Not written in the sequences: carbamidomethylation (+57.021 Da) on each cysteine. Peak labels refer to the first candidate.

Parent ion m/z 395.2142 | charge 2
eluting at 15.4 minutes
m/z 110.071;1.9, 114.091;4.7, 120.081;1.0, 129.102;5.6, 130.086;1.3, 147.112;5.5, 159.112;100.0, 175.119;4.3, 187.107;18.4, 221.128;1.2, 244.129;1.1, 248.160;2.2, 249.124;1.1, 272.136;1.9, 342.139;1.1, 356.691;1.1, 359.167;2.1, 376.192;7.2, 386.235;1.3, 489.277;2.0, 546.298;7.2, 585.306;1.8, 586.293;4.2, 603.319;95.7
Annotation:
  175.119 y1 +R
  376.192 y3 +SN
  489.277 y4 +L
  546.298 y5 +G
  603.319 y6 +G
  187.107 b2 +SV
  244.129 b3 +G
  272.136 y2-NH3
  359.167 y3-NH3
  585.306 y6-H2O
  586.293 y6-NH3
  159.112 a2
Best candidate: SVGGLSNR
Probability: 99%
Modifications: none | Theoretical neutral mass: 788.4141 Da | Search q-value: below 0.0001 | Protein match: 6-phosphogluconate dehydrogenase, decarboxylating (Mp_5g10660, A0AAF6BH09) | Protein's organism: Marchantia polymorpha | Precursor neutral mass: 788.414 Da

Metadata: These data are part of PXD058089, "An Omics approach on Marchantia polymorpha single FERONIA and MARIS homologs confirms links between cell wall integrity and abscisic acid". Taxon: Marchantia polymorpha. Recorded for this sample: run type: fraction series; material: thallus with rhizoids; pooled conditions: Tak-1, Tak-2, Mpfer-1, Mpmri-1; extract: strong cation exchange fractionation; fraction: SCX fraction 8. The peptides result from digestion with trypsin. MS/MS on Q Exactive Plus, fragmentation by HCD.